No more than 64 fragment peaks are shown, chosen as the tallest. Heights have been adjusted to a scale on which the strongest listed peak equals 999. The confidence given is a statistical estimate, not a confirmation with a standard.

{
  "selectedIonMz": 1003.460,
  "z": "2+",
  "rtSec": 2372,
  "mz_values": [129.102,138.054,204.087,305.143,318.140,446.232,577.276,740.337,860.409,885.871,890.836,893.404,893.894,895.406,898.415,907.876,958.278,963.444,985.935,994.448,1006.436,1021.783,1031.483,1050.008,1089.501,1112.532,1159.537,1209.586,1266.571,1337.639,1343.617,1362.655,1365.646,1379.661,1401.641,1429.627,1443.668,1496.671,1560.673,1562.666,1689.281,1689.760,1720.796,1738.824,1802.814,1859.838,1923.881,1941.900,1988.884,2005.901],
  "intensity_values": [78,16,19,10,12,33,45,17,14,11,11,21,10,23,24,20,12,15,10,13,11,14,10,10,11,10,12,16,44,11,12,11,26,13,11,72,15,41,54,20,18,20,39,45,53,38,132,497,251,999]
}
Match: GTEQFTAM(ox)RDLYMKNGQ
Confidence: fairly confident
Could also be: none
Modifications: oxidation on M8; Share of listed intensity explained: 53%; Bonds covered: 7 of 16; Order taken from the database: G1-F5, T6-L11
Labelled peaks: 318.140 y(3), 446.232 y(4), 577.276 y(5), 740.337 y(6), 1443.668 y(12), 1266.571 b(11), 1429.627 b(12), 1560.673 b(13), 1802.814 b(15), 1859.838 b(16), 1379.661 y(12)-CH4SO, 1365.646 b(12)-CH4SO, 1496.671 b(13)-CH4SO, 1738.824 b(15)-CH4SO, 893.404 b(15)-NH3²⁺, 1401.641 a(12), 994.448 parent-H2O²⁺, 2005.901 parent

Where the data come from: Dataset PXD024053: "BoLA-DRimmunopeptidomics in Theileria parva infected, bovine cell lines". Organism(s): Bos taurus. The experiment did not involve protease digestion of the sample.